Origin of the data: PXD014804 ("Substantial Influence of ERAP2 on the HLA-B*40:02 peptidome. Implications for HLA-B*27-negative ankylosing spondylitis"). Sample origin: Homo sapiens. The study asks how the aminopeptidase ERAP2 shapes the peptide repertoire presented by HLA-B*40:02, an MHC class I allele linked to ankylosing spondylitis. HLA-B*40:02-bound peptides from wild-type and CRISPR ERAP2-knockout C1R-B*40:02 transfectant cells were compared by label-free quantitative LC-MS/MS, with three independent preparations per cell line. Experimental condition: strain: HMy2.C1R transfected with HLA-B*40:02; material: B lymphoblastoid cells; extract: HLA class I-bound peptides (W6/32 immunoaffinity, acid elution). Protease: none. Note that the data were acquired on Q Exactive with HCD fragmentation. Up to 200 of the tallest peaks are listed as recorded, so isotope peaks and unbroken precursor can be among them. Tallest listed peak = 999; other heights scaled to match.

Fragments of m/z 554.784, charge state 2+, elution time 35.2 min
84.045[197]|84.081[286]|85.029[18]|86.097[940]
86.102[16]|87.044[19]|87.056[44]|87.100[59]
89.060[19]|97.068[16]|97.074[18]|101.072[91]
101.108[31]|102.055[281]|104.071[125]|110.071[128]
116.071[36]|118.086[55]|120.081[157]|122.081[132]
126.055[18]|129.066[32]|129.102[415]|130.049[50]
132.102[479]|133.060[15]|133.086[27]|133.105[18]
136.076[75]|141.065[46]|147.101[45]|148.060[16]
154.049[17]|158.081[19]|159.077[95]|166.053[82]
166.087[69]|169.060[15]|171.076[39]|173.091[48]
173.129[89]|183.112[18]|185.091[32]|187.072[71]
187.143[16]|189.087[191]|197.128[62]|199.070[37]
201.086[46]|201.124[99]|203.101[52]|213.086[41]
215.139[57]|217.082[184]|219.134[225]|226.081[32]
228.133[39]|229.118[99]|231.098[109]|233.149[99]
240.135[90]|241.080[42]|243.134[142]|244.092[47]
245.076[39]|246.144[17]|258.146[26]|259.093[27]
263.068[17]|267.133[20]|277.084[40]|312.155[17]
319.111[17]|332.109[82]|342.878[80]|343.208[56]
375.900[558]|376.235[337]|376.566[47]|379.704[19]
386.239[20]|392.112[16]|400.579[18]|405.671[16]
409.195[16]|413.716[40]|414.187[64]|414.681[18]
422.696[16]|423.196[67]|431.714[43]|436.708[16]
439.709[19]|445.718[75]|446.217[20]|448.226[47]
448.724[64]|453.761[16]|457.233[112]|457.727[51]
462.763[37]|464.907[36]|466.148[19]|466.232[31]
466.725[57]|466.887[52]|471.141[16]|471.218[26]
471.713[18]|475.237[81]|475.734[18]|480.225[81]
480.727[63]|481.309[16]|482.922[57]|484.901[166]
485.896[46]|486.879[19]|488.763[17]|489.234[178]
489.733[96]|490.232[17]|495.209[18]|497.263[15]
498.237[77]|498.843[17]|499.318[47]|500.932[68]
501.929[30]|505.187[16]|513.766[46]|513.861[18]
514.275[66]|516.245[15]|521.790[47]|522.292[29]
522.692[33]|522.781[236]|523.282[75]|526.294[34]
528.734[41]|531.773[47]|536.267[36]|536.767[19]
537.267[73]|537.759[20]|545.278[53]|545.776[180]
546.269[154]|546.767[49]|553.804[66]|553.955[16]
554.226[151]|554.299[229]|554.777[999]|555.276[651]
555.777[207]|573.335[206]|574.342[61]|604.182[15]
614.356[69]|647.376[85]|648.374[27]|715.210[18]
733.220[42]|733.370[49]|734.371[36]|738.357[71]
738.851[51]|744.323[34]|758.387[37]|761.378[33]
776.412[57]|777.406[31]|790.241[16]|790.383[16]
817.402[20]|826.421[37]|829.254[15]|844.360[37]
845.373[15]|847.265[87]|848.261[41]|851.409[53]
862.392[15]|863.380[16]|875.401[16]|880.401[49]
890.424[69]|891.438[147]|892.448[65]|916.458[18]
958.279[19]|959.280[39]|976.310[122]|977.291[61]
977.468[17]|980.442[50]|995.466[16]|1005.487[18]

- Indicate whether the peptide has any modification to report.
  Yes, it has oxidation on M6.

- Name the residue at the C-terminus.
  Leucine or isoleucine, symbol L/I.

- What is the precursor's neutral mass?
  The m/z less the proton mass (1.00728), all multiplied by 2, is 1107.553 Da.

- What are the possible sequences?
  KEKIDM[Oxidation]ESL [firm, 99%]

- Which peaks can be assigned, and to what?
  precursor++	554.78
imm(L/I)	86.10
precursor++ isotope	555.28
y1	132.10
imm(K-NH3)	84.08
imm(E)	102.06
precursor-CH4SO++	522.78
y2	219.13
precursor++ 2nd isotope	555.78
imm(E-H2O)	84.05
precursor-H2O++	545.78
b8++	489.23
precursor-NH3++	546.27
y2-H2O	201.12
b8++ isotope	489.73
b2-H2O	240.14
b8-H2O++	480.23
b7++	445.72
precursor-CH4SO++ isotope	523.28
b5	614.36
b7	890.42
b8-H2O++ isotope	480.73
y7	851.41
y8	980.44
precursor-NH3++ isotope	546.77
b4	499.32
b6	761.38
a1	101.11
b2	258.15
b3	386.24
b7++ isotope	446.22
y8-CH4SO	916.46
y1 isotope	133.11
y4	495.21
b8	977.47
b8++ 2nd isotope	490.23
b4-H2O	481.31
b7-H2O++	436.71
int(DM[Oxidation]E)	392.11

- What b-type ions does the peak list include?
  b2, b3, b4, b5, b6, b7 and b8.

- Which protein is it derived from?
  SEC23-interacting protein (SEC23IP, Q9Y6Y8), residues 667 to 675.